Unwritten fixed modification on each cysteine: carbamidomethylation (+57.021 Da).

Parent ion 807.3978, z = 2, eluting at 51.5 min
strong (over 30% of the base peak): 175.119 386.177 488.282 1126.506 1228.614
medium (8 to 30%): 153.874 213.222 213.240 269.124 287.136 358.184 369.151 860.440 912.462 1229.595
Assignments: y1 = 175.119 | y4 = 488.282 | y8 = 860.440 | y12 = 1228.614 | b4 = 386.177 | b12 = 1126.506 | y2-17 = 287.136 | b4-17 = 369.151 | a4 = 358.184
Rank 1: GGDRPAAESVADAIER (prob. 90%)
Share of listed intensity explained: 86% | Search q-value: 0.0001 | Observed mass: 1612.781 Da | Order not fixed by the main ion series: G1-R4, P5-E8, S9-D12, A13-E15

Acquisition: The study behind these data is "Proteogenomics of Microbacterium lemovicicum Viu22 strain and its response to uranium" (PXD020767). Species of origin: Microbacterium sp. LEw-1055. The sample: strain: Viu22. Protease used: trypsin. Acquisition instrument: Q Exactive HF.